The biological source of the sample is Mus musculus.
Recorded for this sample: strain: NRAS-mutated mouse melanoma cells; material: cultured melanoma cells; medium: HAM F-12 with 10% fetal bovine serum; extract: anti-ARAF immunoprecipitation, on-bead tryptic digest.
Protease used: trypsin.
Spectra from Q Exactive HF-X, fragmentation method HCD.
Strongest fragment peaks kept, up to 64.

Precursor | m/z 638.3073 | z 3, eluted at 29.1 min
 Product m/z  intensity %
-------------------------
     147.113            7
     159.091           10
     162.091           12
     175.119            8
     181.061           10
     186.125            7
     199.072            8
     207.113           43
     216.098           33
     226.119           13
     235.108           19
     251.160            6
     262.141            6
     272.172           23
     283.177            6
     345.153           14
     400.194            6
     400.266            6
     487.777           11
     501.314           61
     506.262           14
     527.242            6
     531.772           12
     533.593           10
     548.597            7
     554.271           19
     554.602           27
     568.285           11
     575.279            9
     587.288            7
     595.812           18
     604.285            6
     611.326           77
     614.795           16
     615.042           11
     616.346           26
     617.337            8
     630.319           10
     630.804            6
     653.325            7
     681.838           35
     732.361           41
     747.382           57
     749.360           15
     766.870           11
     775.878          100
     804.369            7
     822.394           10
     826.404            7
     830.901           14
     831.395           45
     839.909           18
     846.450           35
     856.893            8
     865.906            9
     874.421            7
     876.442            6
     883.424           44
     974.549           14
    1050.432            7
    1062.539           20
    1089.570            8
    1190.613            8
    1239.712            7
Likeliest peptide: FSQSTGDTDKVMDTKPR - high
Molecular formula: C79H129N23O30S; Precursor mass error: +0.2 ppm; Bond coverage: 16 of 16; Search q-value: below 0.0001; From protein: Transcription initiation factor TFIID subunit 1 (Taf1, Q80UV9); Location: 342-358; Protein's organism: Mus musculus; Observed mass: 1911.900 Da; Residues whose order the peaks leave open: none
Identified fragments: y1 (175.12), a2 (207.11), int. SQ (216.10), b2 (235.11), y4^2+ (251.16), y2 (272.17), b3-H2O (345.15), y3 (400.27), y8^2+ (487.78), y4 (501.31), y10^2+ (595.81), y5 (616.35), y11^2+ (653.33), y12^2+ (681.84), y13^2+ (732.36), y6 (747.38), y14-H2O^2+ (766.87), y14^2+ (775.88), y15-H2O^2+ (830.90), y15-NH3^2+ (831.40), y15^2+ (839.91), y7 (846.45), y16-H2O^2+ (874.42), y16^2+ (883.42), y8 (974.55), b10-NH3 (1050.43), y9 (1089.57), y10 (1190.61)